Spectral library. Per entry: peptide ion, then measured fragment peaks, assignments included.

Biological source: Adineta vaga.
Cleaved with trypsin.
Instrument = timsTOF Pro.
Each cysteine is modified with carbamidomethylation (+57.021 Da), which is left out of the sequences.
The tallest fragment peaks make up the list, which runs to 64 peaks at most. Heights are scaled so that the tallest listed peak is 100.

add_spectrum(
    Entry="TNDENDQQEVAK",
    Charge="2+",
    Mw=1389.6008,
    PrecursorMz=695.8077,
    data=[(245.08, 6, "internal-DE"), (317.22, 33, "y3"), (331.13, 12, "b3"), (397.14, 10), (415.15, 9), (443.14, 7, "b4-NH3"), (443.27, 8), (446.26, 41, "y4"), (460.18, 6), (499.22, 6), (523.72, 6), (540.16, 8), (556.30, 19), (574.21, 17, "b5"), (574.32, 35, "y5"), (585.27, 6), (602.29, 6), (615.24, 10), (623.20, 7), (626.20, 6), (636.28, 12, "y11-H2O^2"), (637.18, 9), (639.68, 7), (655.19, 10), (658.29, 5), (660.77, 11), (667.34, 8), (678.29, 10), (678.79, 12), (679.29, 12), (685.35, 39, "y6-NH3"), (689.25, 12, "b6"), (702.38, 48, "y6"), (728.32, 9), (764.23, 16), (782.24, 17), (799.39, 8, "y7-H2O"), (800.27, 11, "b7-NH3"), (817.29, 7, "b7"), (817.36, 9), (817.40, 70, "y7"), (840.36, 6), (843.28, 6), (913.42, 13), (928.33, 15, "b8-NH3"), (931.45, 78, "y8"), (1024.32, 6), (1039.36, 6), (1042.47, 12, "y9-H2O"), (1057.38, 26, "b9-NH3"), (1060.49, 47, "y9"), (1074.39, 13, "b9"), (1158.52, 6), (1171.48, 6), (1174.52, 13), (1175.52, 74, "y10"), (1188.47, 6), (1272.53, 10, "y11-NH3"), (1290.57, 22), (1300.53, 11), (1372.60, 64), (1372.70, 13), (1390.61, 100, "parent"), (5000.00, 30)]
)
Est. probability: 99%

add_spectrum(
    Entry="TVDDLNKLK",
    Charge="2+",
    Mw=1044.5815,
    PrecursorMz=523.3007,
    data=[(243.14, 2), (243.15, 5, "internal-NK"), (260.20, 1, "y2"), (305.16, 1), (316.14, 1), (316.15, 4, "b3"), (316.16, 1), (322.19, 1), (330.13, 1), (339.20, 1), (344.15, 4, "internal-DDL"), (356.23, 2, "internal-LNK"), (370.28, 1, "y3-H2O"), (388.29, 4, "y3"), (431.18, 3, "b4"), (458.19, 6, "internal-DDLN"), (469.32, 1), (471.26, 1, "internal-DLNK"), (472.25, 1), (472.77, 3, "y8^2"), (485.31, 1, "y4-NH3"), (502.34, 10, "y4"), (507.25, 2), (515.27, 1), (515.76, 2), (541.25, 2), (548.28, 4), (556.35, 1), (567.32, 1), (568.27, 2), (569.26, 10), (584.34, 5), (586.28, 7), (615.42, 14, "y5"), (647.32, 2), (671.37, 3), (681.36, 5), (682.34, 7), (698.36, 1), (699.34, 2), (699.37, 26), (702.38, 1), (705.36, 2), (712.42, 3), (713.42, 3, "y6-NH3"), (715.37, 3), (726.35, 2), (730.44, 23, "y6"), (758.39, 3), (786.40, 2, "b7"), (798.44, 2), (810.44, 3), (827.45, 18), (845.43, 7), (845.47, 100, "y7"), (845.48, 4), (855.45, 2), (881.45, 1), (899.49, 1, "b8"), (944.54, 7), (944.54, 7, "y8"), (946.55, 4), (1045.59, 10, "parent"), (1047.54, 27)]
)
Est. probability: 99%

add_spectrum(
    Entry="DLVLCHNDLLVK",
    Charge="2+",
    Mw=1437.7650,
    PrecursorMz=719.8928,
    data=[(229.12, 5, "b2"), (246.18, 2, "y2"), (328.19, 6, "b3"), (359.27, 2, "y3"), (389.15, 2), (419.74, 2, "y7^2"), (472.35, 3, "y4"), (480.22, 2, "internal-HNDL"), (484.22, 2, "b8^2"), (511.26, 2), (527.17, 2, "internal-CHND"), (529.34, 1), (540.78, 2), (587.38, 3, "y5"), (593.31, 3), (612.26, 2), (612.32, 2), (615.27, 1), (640.25, 6), (662.38, 2, "y11^2"), (671.90, 1), (692.37, 3), (701.43, 3, "y6"), (712.39, 2), (713.36, 1), (725.35, 2), (727.34, 1), (736.32, 2), (738.36, 2, "b6"), (739.32, 4), (753.34, 9), (824.41, 4, "a7"), (826.51, 2), (829.48, 2), (838.43, 1), (838.48, 15, "y7"), (852.41, 4, "b7"), (854.40, 2), (866.42, 4), (908.51, 1), (917.49, 2), (942.57, 2), (965.48, 7), (967.43, 13, "b8"), (982.47, 1), (986.54, 2), (998.51, 27, "y8"), (1052.53, 2), (1055.64, 1), (1061.50, 1), (1080.51, 7, "b9"), (1111.60, 27, "y9"), (1133.61, 1), (1193.60, 12, "b10"), (1210.66, 17, "y10"), (1246.70, 2), (1324.75, 3), (1419.74, 4), (1420.77, 3), (1424.85, 3), (1438.78, 100, "parent"), (1441.85, 4), (1996.93, 1), (5000.00, 40)]
)
Est. probability: 99%

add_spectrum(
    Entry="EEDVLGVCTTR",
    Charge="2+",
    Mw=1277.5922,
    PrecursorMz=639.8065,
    data=[(213.09, 3), (259.09, 2, "b2"), (290.19, 3), (311.17, 3), (316.15, 2), (329.15, 3), (356.11, 19, "b3-H2O"), (374.12, 15, "b3"), (377.21, 4, "y3"), (409.17, 2), (427.18, 18), (440.22, 10), (445.19, 8, "a4"), (455.18, 12, "b4-H2O"), (457.24, 2), (466.24, 11), (467.23, 3), (473.19, 4, "b4"), (486.76, 3), (495.27, 2), (501.22, 3), (521.27, 3), (530.26, 2), (537.25, 27, "y4"), (541.27, 4), (550.26, 4), (574.33, 9), (574.80, 4), (576.75, 4), (579.33, 10), (586.28, 3, "b5"), (593.34, 3), (621.80, 3), (625.28, 4, "b6-H2O"), (630.30, 9), (636.31, 13, "y5"), (675.32, 5), (690.36, 4), (691.39, 3), (693.33, 100, "y6"), (694.37, 2), (695.35, 2), (707.39, 28), (708.37, 5), (774.45, 4), (797.41, 2), (806.42, 64, "y7"), (808.32, 4), (820.47, 15), (866.45, 4), (877.49, 35), (905.49, 19, "y8"), (923.47, 4), (923.49, 2), (1006.55, 6), (1017.53, 5), (1018.55, 3), (1020.52, 19, "y9"), (1046.51, 3), (1046.55, 6), (1062.56, 27), (1114.59, 14), (1163.62, 21), (1277.66, 28)]
)
Est. probability: 99%

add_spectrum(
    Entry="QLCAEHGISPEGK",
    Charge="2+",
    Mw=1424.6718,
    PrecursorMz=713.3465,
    data=[(333.18, 1, "y3"), (385.16, 3, "b3-NH3"), (389.15, 1), (430.23, 3, "y4"), (434.69, 1), (455.25, 1), (475.72, 1), (489.20, 1), (517.26, 7, "y5"), (531.28, 2), (561.35, 1), (575.78, 2), (584.25, 1, "b5-H2O"), (602.26, 2, "b5"), (621.27, 2), (621.76, 1), (635.29, 2), (644.37, 4), (644.39, 1), (649.31, 3, "y12^2"), (653.80, 1), (678.32, 1), (687.37, 6, "y7"), (696.30, 2), (696.33, 2), (706.31, 2), (715.41, 7), (721.30, 2), (739.32, 4, "b6"), (775.34, 3), (778.28, 1), (810.36, 1), (824.42, 3, "y8"), (860.95, 1), (866.35, 1), (867.47, 1), (891.42, 2, "b8-H2O"), (892.40, 2, "b8-NH3"), (909.44, 1), (909.49, 3), (953.47, 3, "y9"), (960.43, 2), (979.43, 3, "b9-NH3"), (981.41, 2), (996.45, 2, "b9"), (1024.46, 2), (1024.51, 2, "y10"), (1037.48, 1), (1092.54, 2), (1131.53, 2), (1166.58, 6), (1184.54, 7, "y11"), (1407.66, 47), (1425.68, 100, "parent"), (5000.00, 8)]
)
Est. probability: 99%